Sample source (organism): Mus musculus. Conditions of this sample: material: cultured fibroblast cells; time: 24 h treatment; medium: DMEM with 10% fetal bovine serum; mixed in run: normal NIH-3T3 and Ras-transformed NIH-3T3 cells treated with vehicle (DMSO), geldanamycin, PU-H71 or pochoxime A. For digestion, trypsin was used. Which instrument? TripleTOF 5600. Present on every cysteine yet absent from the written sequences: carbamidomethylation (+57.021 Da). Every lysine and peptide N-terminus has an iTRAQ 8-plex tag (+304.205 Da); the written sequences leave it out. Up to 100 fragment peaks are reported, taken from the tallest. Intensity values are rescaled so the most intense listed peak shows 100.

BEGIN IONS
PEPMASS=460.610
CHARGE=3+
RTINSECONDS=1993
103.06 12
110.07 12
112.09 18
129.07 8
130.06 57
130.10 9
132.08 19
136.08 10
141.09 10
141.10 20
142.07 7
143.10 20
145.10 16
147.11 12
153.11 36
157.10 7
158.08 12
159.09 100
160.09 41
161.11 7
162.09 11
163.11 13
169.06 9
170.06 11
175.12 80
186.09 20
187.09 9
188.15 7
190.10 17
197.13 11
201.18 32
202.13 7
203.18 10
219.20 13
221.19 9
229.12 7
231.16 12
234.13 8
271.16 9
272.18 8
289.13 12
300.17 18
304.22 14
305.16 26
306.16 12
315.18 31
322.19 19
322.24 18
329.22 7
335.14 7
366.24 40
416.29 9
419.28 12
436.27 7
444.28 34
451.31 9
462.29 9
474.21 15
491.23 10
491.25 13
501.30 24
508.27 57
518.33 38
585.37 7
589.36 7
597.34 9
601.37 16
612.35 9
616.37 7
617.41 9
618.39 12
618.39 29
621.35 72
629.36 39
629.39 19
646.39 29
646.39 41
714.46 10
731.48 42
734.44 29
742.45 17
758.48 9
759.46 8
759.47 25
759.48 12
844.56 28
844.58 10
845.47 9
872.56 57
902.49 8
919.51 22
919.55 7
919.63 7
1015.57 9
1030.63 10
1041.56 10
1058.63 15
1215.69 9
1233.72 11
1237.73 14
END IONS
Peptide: RGQILWFR (prob. 0.99)
Calculated mass: 1378.8140 Da
Backbone bonds with an ion: 7 of 7
Neutral mass: 1378.808 Da
Fragment ions: y1 at 175.12; y2 at 322.19; y3 at 508.27; y4 at 621.35; y5 at 734.44; y7 at 919.51; b1^2 at 231.16; b2 at 518.33; b3 at 646.39; b4 at 759.48; b5 at 872.56; b6 at 1058.63; y2-NH3 at 305.16; y6-NH3 at 845.47; y7-NH3 at 902.49; b2-NH3 at 501.30; b3-NH3 at 629.36; b4-NH3 at 742.45; a3 at 618.39; a4 at 731.48; a5 at 844.56; imm(R-NH3) at 112.09; imm(W) at 159.09